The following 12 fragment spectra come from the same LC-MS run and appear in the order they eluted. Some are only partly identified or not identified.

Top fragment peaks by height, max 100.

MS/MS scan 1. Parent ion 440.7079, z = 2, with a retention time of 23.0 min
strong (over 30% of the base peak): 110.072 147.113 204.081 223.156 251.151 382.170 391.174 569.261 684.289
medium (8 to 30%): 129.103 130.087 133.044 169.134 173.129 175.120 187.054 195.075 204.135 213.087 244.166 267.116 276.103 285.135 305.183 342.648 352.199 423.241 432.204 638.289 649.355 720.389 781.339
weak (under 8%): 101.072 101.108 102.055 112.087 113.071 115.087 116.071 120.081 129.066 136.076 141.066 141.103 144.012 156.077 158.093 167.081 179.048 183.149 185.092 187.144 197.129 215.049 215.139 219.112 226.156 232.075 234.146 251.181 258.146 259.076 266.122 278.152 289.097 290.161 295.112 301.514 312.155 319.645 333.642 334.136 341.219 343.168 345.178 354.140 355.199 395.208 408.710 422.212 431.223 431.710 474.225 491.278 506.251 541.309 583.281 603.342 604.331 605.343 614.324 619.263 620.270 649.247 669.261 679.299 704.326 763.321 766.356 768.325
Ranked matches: {"VPDHRPC(cam)": "98%"}
Calculated monoisotopic mass: 879.4021 Da
Error: -1.0 ppm
Explained intensity: 36%
Bonds covered: 6 of 6
Protein match: T-complex protein 1 subunit beta (CCT2, A0A8V0YCP2)
Protein positions: 541-547
Taxon: Gallus gallus
Identified fragments: 110.072 = H immonium; 112.087 = R-NH3 immonium; 133.044 = C(cam) immonium; 169.134 = a2; 179.048 = y1; 197.129 = b2; 276.103 = y2; 285.135 = y4(2+); 312.155 = b3; 333.642 = y5-H2O(2+); 334.136 = y5-NH3(2+); 342.648 = y5(2+); 382.170 = y6-H2O(2+); 391.174 = y6(2+); 432.204 = y3; 506.251 = int PDHR; 569.261 = y4; 684.289 = y5; 781.339 = y6

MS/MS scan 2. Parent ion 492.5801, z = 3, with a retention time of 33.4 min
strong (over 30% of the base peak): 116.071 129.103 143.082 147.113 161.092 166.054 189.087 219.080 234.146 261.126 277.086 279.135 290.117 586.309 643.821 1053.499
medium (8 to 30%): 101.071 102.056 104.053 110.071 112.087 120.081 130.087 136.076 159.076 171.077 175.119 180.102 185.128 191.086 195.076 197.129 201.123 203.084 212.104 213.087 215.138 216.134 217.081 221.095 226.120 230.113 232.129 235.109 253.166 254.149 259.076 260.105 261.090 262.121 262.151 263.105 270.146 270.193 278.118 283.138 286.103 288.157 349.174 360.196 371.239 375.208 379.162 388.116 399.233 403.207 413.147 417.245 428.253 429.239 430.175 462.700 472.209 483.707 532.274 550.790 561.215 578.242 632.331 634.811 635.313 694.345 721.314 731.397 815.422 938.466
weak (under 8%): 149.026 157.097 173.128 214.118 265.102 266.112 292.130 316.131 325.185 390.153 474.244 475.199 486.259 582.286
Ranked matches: {"STDAERPQLQDSK selected as M+1": "90%"}
Calculated monoisotopic mass: 1473.7059 Da
Explained intensity: 30%
Bonds covered: 8 of 12
Protein match: RNA polymerase II associated protein 1 (RPAP1, A0A8V0ZBS1)
Protein positions: 46-58
Taxon: Gallus gallus
Identified fragments: 101.071 = Q immonium; 102.056 = E immonium; 112.087 = R-NH3 immonium; 129.103 = y1-H2O; 130.087 = y1-NH3; 147.113 = y1; 161.092 = a2; 171.077 = b2-H2O; 189.087 = b2; 216.134 = y2-H2O; 230.113 = y4-H2O(2+); 234.146 = y2; 286.103 = b3-H2O; 349.174 = y3; 550.790 = y9(2+); 582.286 = int PQLQD; 586.309 = y10(2+); 634.811 = y11-H2O(2+); 635.313 = y11-NH3(2+); 643.821 = y11(2+); 694.345 = y12(2+); 815.422 = y7

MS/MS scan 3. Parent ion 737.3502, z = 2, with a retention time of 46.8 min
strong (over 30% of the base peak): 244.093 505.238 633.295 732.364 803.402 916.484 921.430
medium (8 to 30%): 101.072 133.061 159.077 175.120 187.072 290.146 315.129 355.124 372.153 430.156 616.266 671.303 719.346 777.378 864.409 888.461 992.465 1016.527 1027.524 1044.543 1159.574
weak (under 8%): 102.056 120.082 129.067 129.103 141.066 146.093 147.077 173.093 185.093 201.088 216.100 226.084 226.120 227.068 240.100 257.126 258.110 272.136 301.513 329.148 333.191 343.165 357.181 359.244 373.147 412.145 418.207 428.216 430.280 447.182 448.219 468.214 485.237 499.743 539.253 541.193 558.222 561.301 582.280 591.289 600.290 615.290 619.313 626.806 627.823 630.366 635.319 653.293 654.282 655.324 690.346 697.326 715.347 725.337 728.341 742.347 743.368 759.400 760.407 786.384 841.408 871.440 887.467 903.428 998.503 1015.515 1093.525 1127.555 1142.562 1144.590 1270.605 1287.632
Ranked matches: {"GEQDQLAVQSQN(deam)R": "95%"}
Calculated monoisotopic mass: 1472.6855 Da
Error: +0.2 ppm
Explained intensity: 64%
Bonds covered: 11 of 12
Identified fragments: 101.072 = Q immonium; 102.056 = E immonium; 159.077 = a2; 175.120 = y1; 187.072 = b2; 216.100 = int QS; 240.100 = int EQ-H2O; 244.093 = int QD; 258.110 = int EQ; 272.136 = y2-H2O; 290.146 = y2; 315.129 = b3; 357.181 = int DQL; 372.153 = int QDQ; 412.145 = b4-H2O; 418.207 = y3; 428.216 = int DQLA; 430.156 = b4; 485.237 = int QDQL; 505.238 = y4; 541.193 = b5-NH3; 558.222 = b5; 615.290 = y5-H2O; 616.266 = y5-NH3; 633.295 = y5; 635.319 = y11-H2O(2+); 653.293 = b6-H2O; 654.282 = b6-NH3; 671.303 = b6; 715.347 = y6-NH3; 728.341 = parent-H2O(2+); 732.364 = y6; 742.347 = b7; 786.384 = y7-NH3; 803.402 = y7; 841.408 = b8; 916.484 = y8; 1027.524 = y9-NH3; 1044.543 = y9; 1142.562 = y10-NH3; 1159.574 = y10; 1270.605 = y11-NH3; 1287.632 = y11

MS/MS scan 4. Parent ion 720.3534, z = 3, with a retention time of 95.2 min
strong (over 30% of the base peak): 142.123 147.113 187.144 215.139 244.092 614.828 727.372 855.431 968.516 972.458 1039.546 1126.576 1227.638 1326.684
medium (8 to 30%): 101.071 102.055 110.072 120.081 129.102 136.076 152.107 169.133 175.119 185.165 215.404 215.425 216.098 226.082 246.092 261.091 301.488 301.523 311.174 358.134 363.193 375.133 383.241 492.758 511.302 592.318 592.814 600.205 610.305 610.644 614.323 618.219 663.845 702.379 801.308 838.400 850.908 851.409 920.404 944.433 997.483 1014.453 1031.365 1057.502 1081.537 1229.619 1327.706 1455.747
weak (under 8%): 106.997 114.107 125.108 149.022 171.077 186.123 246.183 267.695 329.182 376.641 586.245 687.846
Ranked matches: {"LTNENMEVTSALQSEQHVK selected as M+1": "99%"}
Calculated monoisotopic mass: 2157.0372 Da
Explained intensity: 70%
Bonds covered: 15 of 18
Protein match: Golgin A2 (GOLGA2, A0A8V1AJE2)
Protein positions: 591-609
Taxon: Gallus gallus
Identified fragments: 101.071 = Q immonium; 102.055 = E immonium; 110.072 = H immonium; 129.102 = y1-H2O; 147.113 = y1; 187.144 = a2; 215.139 = b2; 216.098 = int TN; 226.082 = int NE-H2O; 244.092 = int NE; 246.092 = int NM; 246.183 = y2; 261.091 = int ME; 311.174 = b3-H2O; 329.182 = b3; 358.134 = int NEN; 375.133 = int ENM; 383.241 = y3; 511.302 = y4; 614.323 = y11(2+); 614.828 = y11(2+) 13C; 663.845 = y12(2+); 727.372 = y6; 838.400 = y7-NH3; 850.908 = y15(2+); 851.409 = y15(2+) 13C; 855.431 = y7; 968.516 = y8; 972.458 = y17(2+); 997.483 = b18-H2O(2+); 1014.453 = b9-H2O; 1039.546 = y9; 1126.576 = y10; 1227.638 = y11; 1326.684 = y12; 1455.747 = y13

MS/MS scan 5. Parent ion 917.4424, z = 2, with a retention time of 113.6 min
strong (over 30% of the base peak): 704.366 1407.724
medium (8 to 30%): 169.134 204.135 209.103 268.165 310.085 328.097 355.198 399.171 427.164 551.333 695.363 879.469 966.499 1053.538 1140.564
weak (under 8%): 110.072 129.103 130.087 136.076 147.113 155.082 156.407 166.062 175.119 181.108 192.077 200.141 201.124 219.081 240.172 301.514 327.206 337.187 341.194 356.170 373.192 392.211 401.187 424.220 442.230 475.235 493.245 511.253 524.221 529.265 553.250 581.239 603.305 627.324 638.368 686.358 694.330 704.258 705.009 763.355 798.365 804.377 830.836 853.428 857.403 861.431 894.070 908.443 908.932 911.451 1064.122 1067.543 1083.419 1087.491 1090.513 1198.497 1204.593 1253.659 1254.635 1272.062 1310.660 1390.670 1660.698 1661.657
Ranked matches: {"C(pyrocam)SPVPGLSSSPSGSPLHGK": "70%", "something else": "30%"}
Identified fragments: 110.072 = H immonium; 129.103 = y1-H2O; 130.087 = y1-NH3; 147.113 = y1; 155.082 = int PG; 201.124 = int LS; 204.135 = y2; 268.165 = int PGL; 310.085 = b3-H2O; 328.097 = b3; 341.194 = y3; 355.198 = int PGLS; 399.171 = a4; 427.164 = b4; 442.230 = int PGLSS; 475.235 = y10-NH3(2+); 524.221 = b5; 529.265 = int PGLSSS; 551.333 = y5; 581.239 = b6; 627.324 = y13(2+); 638.368 = y6; 694.330 = b7; 695.363 = y15-H2O(2+); 704.366 = y15(2+); 763.355 = b8-H2O; 879.469 = y9; 908.443 = parent-H2O(2+); 908.932 = parent-NH3(2+); 966.499 = y10; 1053.538 = y11; 1140.564 = y12; 1253.659 = y13; 1310.660 = y14; 1407.724 = y15

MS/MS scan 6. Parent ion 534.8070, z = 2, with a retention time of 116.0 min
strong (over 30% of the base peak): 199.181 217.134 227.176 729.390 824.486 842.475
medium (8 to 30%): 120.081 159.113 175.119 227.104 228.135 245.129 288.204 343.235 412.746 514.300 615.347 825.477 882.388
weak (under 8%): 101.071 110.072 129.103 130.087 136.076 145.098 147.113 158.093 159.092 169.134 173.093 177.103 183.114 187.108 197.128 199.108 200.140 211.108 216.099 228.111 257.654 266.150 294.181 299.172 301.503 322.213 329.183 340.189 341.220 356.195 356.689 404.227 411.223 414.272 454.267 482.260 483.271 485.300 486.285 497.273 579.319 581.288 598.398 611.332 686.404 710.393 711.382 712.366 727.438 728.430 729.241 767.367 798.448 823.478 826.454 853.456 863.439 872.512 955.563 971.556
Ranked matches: {"PFPELAAPVK": "99%"}
Calculated monoisotopic mass: 1067.6015 Da
Error: -1.9 ppm
Explained intensity: 28%
Bonds covered: 7 of 9
Identified fragments: 120.081 = F immonium; 129.103 = y1-H2O; 130.087 = y1-NH3; 147.113 = y1; 217.134 = a2; 245.129 = b2; 340.189 = int PEL; 343.235 = y3; 411.223 = int PELA; 412.746 = y8(2+); 414.272 = y4; 482.260 = int PELAA; 486.285 = y9(2+); 579.319 = int PELAAP; 598.398 = y6; 727.438 = y7; 824.486 = y8; 971.556 = y9

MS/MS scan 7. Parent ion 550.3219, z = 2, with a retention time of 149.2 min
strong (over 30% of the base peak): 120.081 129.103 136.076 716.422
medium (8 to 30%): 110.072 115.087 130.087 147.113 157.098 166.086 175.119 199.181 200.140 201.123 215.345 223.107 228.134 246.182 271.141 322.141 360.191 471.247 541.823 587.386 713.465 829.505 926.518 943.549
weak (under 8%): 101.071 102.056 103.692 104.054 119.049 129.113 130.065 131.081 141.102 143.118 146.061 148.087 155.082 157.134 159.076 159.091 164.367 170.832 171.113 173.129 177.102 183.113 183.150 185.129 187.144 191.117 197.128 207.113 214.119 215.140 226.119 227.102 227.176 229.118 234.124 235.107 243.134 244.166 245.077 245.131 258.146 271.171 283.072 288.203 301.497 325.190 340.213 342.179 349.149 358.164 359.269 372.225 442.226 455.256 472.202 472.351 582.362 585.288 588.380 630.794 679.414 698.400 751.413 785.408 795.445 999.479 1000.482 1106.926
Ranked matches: {"GVNLEDLIVK": "99%"}
Calculated monoisotopic mass: 1098.6285 Da
Error: +0.7 ppm
Explained intensity: 38%
Bonds covered: 7 of 9
Protein match: acetyl-CoA C-acetyltransferase (ACAT1, A0A8V0XE68)
Protein positions: 166-175
Taxon: Gallus gallus
Identified fragments: 102.056 = E immonium; 129.103 = a2; 130.087 = y1-NH3; 147.113 = y1; 157.098 = b2; 246.182 = y2; 271.141 = b3; 358.164 = int LED; 359.269 = y3; 471.247 = int LEDL; 472.202 = int NLED; 472.351 = y4; 716.422 = y6; 829.505 = y7; 926.518 = y8-NH3; 943.549 = y8

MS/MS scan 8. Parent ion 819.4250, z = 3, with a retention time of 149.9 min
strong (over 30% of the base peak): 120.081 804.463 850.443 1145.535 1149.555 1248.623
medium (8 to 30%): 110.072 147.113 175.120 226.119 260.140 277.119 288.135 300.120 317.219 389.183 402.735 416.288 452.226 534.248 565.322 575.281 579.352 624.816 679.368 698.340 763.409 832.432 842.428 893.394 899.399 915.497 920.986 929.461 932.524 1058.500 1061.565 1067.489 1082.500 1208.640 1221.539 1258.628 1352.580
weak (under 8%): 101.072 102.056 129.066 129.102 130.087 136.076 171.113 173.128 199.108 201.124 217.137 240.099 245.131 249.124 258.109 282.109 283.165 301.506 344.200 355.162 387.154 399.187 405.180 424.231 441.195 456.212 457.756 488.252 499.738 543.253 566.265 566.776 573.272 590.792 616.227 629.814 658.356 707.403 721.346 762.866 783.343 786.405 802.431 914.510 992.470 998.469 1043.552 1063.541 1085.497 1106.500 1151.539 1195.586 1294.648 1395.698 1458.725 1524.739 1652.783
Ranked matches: {"SNLHPTLSPSDVFEQPQYVGLK": "90%"}
Calculated monoisotopic mass: 2455.2383 Da
Error: +6.0 ppm
Explained intensity: 62%
Bonds covered: 13 of 21
Protein match: RNA-binding region-containing protein 3 (RNPC3, A0A8V0ZU58)
Protein positions: 335-356
Taxon: Gallus gallus
Identified fragments: 101.072 = Q immonium; 102.056 = E immonium; 110.072 = H immonium; 120.081 = F immonium; 129.102 = y1-H2O; 130.087 = y1-NH3; 136.076 = Y immonium; 147.113 = y1; 171.113 = int GL; 173.128 = int LS-CO; 199.108 = int PT; 201.124 = int LS; 226.119 = int QP; 240.099 = int EQ-H2O; 249.124 = int FE-CO; 258.109 = int EQ; 277.119 = int FE; 282.109 = int PSD-H2O; 300.120 = int PSD; 317.219 = y3; 355.162 = int EQP; 387.154 = int SPSD; 389.183 = int PQY; 399.187 = int PSDV; 402.735 = y7(2+); 405.180 = int FEQ; 416.288 = y4; 424.231 = a4; 452.226 = b4; 488.252 = int PQYV; 575.281 = b11(2+); 579.352 = y5; 624.816 = b12(2+); 658.356 = int PQYVGL; 707.403 = y6; 762.866 = b14(2+); 763.409 = b7; 804.463 = y7; 832.432 = b8-H2O; 850.443 = b8; 915.497 = y8-NH3; 932.524 = y8; 1043.552 = y9-H2O; 1061.565 = y9; 1149.555 = b11; 1208.640 = y10; 1248.623 = b12; 1395.698 = b13; 1524.739 = b14; 1652.783 = b15

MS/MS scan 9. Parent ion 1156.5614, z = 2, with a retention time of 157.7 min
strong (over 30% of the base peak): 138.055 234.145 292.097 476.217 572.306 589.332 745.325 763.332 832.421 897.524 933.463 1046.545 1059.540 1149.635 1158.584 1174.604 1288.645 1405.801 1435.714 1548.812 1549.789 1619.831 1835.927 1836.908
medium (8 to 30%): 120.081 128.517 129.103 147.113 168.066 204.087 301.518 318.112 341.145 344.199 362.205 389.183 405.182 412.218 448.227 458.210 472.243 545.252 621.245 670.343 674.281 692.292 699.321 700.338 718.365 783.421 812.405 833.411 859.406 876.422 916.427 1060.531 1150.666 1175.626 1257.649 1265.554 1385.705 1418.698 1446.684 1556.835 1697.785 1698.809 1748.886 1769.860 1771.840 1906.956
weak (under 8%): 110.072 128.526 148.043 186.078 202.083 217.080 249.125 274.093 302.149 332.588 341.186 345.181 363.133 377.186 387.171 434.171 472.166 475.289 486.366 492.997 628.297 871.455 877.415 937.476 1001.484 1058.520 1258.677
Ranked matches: {"SGM(ox)LASEAIFNQLTNENLQSK selected as M+1": "99%"}
Calculated monoisotopic mass: 2310.1162 Da
Explained intensity: 57%
Bonds covered: 18 of 20
Identified fragments: 120.081 = F immonium; 129.103 = y1-H2O; 147.113 = y1; 217.080 = int SE; 234.145 = y2; 292.097 = b3; 344.199 = y3-H2O; 345.181 = y3-NH3; 362.205 = y3; 377.186 = a4; 387.171 = b4-H2O; 389.183 = int GM(ox)LA; 405.182 = b4; 412.218 = b5-CH4SO; 448.227 = a5; 458.210 = b5-H2O; 475.289 = y4; 476.217 = b5; 572.306 = y5-NH3; 589.332 = y5; 628.297 = b7-CH4SO; 674.281 = b7-H2O; 692.292 = b7; 718.365 = y6; 745.325 = b8-H2O; 763.332 = b8; 832.421 = y7; 876.422 = b9; 916.427 = y8-NH3; 933.463 = y8; 1046.545 = y9; 1174.604 = y10; 1288.645 = y11; 1418.698 = y12-NH3; 1435.714 = y12; 1548.812 = y13; 1619.831 = y14; 1748.886 = y15; 1835.927 = y16; 1906.956 = y17

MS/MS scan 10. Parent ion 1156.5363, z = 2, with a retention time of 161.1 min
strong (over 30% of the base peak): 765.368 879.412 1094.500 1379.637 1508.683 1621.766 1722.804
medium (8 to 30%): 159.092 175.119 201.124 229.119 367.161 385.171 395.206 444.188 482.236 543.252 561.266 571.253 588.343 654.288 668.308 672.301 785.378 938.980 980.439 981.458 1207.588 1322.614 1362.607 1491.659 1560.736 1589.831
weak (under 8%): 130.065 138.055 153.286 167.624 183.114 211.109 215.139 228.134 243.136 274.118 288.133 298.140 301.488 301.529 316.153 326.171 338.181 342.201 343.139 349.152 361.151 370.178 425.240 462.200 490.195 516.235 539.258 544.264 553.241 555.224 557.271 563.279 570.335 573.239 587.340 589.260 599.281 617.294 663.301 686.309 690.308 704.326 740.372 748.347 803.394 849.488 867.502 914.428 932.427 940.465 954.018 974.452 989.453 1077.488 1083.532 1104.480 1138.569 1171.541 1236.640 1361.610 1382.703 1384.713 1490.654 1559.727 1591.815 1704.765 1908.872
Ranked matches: {"EVSSWTLEGDINTNPWSGYR selected as M+1": "99%"}
Calculated monoisotopic mass: 2310.0553 Da
Explained intensity: 72%
Bonds covered: 17 of 19
Protein match: Methionine aminopeptidase 1 (METAP1, Q5ZIM5)
Protein positions: 63-82
Taxon: Gallus gallus
Identified fragments: 159.092 = W immonium; 175.119 = y1; 201.124 = a2; 211.109 = b2-H2O; 215.139 = int TL; 228.134 = int IN; 229.119 = b2; 243.136 = int LE; 274.118 = int SW; 288.133 = int WT; 298.140 = b3-H2O; 316.153 = b3; 338.181 = y2; 343.139 = int SSW-H2O; 361.151 = int SSW; 385.171 = b4-H2O; 395.206 = y3; 462.200 = int SSWT; 482.236 = y4; 561.266 = a5; 571.253 = b5-H2O; 589.260 = b5; 668.308 = y5; 672.301 = b6-H2O; 690.308 = b6; 748.347 = y6-NH3; 765.368 = y6; 785.378 = b7-H2O; 803.394 = b7; 879.412 = y7; 914.428 = b8-H2O; 932.427 = b8; 989.453 = b9; 1077.488 = y9-NH3; 1094.500 = y9; 1104.480 = b10; 1207.588 = y10; 1322.614 = y11; 1361.610 = y12-H2O; 1362.607 = y12-NH3; 1379.637 = y12; 1490.654 = y13-H2O; 1491.659 = y13-NH3; 1508.683 = y13; 1621.766 = y14; 1722.804 = y15; 1908.872 = y16

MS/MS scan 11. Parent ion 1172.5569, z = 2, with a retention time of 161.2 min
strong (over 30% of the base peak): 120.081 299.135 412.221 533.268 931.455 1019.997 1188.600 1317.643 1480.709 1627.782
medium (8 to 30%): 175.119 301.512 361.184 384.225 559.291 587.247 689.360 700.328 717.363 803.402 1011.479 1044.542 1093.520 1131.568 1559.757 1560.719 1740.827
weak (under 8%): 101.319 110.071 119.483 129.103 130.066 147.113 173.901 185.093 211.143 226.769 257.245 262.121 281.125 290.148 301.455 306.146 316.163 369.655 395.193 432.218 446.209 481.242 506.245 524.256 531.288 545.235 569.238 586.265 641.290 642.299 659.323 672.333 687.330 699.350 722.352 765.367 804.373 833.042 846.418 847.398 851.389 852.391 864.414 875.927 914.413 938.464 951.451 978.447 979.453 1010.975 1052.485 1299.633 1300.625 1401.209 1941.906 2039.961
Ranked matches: {"SAFPSNIFYEGSLQNGVTAADR": "90%"}
Calculated monoisotopic mass: 2343.1131 Da
Error: -5.9 ppm
Explained intensity: 78%
Bonds covered: 18 of 21
Identified fragments: 120.081 = F immonium; 175.119 = y1; 185.093 = int PS; 281.125 = int PSN-H2O; 290.148 = y2; 299.135 = int PSN; 306.146 = b3; 316.163 = int AFP; 361.184 = y3; 412.221 = int PSNI; 432.218 = y4; 533.268 = y5; 559.291 = int PSNIF; 586.265 = b6-H2O; 587.247 = b6-NH3; 659.323 = y13(2+); 672.333 = y7-NH3; 689.360 = y7; 699.350 = b7-H2O; 700.328 = b7-NH3; 717.363 = b7; 722.352 = int PSNIFY; 803.402 = y8; 846.418 = b8-H2O; 847.398 = b8-NH3; 864.414 = b8; 931.455 = y9; 1010.975 = y19-H2O(2+); 1011.479 = y19-NH3(2+); 1019.997 = y19(2+); 1044.542 = y10; 1093.520 = y20(2+); 1131.568 = y11; 1188.600 = y12; 1299.633 = y13-H2O; 1300.625 = y13-NH3; 1317.643 = y13; 1480.709 = y14; 1627.782 = y15; 1740.827 = y16; 1941.906 = y18

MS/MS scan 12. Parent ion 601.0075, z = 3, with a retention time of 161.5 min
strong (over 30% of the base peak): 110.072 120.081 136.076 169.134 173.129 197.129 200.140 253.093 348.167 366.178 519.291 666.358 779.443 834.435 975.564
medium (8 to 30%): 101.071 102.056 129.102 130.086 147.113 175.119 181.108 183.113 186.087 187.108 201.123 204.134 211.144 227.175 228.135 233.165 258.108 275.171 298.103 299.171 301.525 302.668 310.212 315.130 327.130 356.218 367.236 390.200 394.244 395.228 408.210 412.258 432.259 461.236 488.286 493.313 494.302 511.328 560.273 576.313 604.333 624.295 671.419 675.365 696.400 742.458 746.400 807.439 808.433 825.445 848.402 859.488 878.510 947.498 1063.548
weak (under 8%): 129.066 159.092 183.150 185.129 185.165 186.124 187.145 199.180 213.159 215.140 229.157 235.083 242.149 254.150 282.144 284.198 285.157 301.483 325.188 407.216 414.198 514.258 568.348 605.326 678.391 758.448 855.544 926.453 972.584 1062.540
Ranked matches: {"QVALVGQEPVLFSGSIR selected as M+1": "99%"}
Calculated monoisotopic mass: 1798.9941 Da
Explained intensity: 56%
Bonds covered: 13 of 16
Identified fragments: 101.071 = a1; 102.056 = E immonium; 120.081 = F immonium; 169.134 = int PV-CO; 173.129 = int SI-CO; 175.119 = y1; 183.113 = int SI-H2O; 185.129 = int AL; 185.165 = int LV-CO; 186.087 = int GQ; 197.129 = int PV; 200.140 = a2; 201.123 = int SI; 213.159 = int LV; 228.135 = b2; 258.108 = int QE; 282.144 = b3-NH3; 284.198 = int VAL; 285.157 = int VGQ; 299.171 = b3; 310.212 = int PVL; 315.130 = int GQE; 394.244 = b4-H2O; 395.228 = b4-NH3; 412.258 = b4; 414.198 = int VGQE; 432.259 = y4; 488.286 = y9(2+); 493.313 = b5-H2O; 494.302 = b5-NH3; 511.328 = b5; 519.291 = y5; 568.348 = b6; 666.358 = y6; 678.391 = b7-H2O; 696.400 = b7; 779.443 = y7; 807.439 = b8-H2O; 808.433 = b8-NH3; 825.445 = b8; 878.510 = y8; 975.564 = y9

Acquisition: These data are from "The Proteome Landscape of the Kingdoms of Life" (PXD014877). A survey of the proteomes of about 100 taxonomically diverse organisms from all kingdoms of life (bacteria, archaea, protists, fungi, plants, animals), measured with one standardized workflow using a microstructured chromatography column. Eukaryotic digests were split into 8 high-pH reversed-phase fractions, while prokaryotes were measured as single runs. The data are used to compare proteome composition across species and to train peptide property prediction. Conditions of this sample: organism: Gallus gallus; fraction: high-pH fraction 7. The sample was digested using trypsin. MS2 spectra: HCD, acquired on Q Exactive.